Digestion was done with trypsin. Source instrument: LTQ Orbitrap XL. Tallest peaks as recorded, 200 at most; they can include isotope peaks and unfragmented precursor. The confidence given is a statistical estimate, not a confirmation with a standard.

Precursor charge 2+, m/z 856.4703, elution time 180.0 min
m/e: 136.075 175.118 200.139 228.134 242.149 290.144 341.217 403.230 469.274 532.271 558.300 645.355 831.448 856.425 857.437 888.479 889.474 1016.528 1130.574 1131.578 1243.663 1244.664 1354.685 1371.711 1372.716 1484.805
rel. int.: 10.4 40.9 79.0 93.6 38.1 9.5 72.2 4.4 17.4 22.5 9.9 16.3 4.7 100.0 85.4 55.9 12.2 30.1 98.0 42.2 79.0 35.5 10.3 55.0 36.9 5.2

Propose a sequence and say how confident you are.
NLLQLNQGSVIELDR (almost certain)

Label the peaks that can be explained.
| m/z | ion |
|---|---|
| 175.12 | y1 +R |
| 290.14 | y2 +D |
| 403.23 | y3 +L |
| 532.27 | y4 +E |
| 645.36 | y5 +I |
| 831.45 | y7 +SV |
| 888.48 | y8 +G |
| 1016.53 | y9 +Q |
| 1130.57 | y10 +N |
| 1243.66 | y11 +L |
| 1371.71 | y12 +Q |
| 1484.81 | y13 +L |
| 228.13 | b2 +NL |
| 341.22 | b3 +L |
| 469.27 | b4 +Q |
| 1354.69 | y12-NH3 |
| 200.14 | a2 |
| 242.15 | LQ internal |
| 889.47 | y8 M+1 |
| 1131.58 | y10 M+1 |
| 1244.66 | y11 M+1 |
| 1372.72 | y12 M+1 |